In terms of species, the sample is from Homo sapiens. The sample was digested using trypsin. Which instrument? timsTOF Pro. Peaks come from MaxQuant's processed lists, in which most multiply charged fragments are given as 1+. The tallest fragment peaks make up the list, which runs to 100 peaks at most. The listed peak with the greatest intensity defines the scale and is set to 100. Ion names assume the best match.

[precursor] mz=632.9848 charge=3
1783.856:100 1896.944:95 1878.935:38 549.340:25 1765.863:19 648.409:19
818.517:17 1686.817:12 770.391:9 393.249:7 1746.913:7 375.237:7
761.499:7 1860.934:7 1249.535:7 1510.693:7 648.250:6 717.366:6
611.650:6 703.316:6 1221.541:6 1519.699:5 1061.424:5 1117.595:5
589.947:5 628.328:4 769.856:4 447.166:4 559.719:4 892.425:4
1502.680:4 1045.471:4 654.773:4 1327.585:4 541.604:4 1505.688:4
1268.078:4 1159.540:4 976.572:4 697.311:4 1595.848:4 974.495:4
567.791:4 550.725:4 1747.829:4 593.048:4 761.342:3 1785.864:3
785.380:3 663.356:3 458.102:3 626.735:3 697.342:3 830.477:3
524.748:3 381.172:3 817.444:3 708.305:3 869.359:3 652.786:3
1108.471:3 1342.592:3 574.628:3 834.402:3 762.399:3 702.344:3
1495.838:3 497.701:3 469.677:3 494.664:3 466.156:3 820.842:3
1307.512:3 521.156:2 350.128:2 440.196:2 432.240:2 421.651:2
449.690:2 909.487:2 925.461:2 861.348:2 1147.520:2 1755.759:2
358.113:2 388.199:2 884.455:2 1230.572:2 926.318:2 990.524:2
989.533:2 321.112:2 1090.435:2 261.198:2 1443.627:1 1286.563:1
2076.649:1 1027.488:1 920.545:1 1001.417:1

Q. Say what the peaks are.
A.
  393.25 y3 +FVK
  549.34 y5 +GV
  648.41 y6 +V
  761.50 y7 +I
  818.52 y8 +G
  976.57 y10 +GT
  770.39 y14^2+
  1686.82 y15 +M(ox)
  1783.86 y16 +P
  892.43 y16^2+
  761.34 b6
  381.17 b6^2+
  1249.54 b11
  703.32 b13^2+ +VG
  375.24 y3-H2O
  1765.86 y16-H2O
  1061.42 b9-H2O
  559.72 b10-H2O^2+
  1221.54 a11
  611.65 parent-CH4SO^3+
  1896.94 parent
  648.25 internal-PM(ox)C(cam)DK

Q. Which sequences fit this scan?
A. LPM(ox)C(cam)DKC(cam)GTGIVGVFVK
Confidence: 99%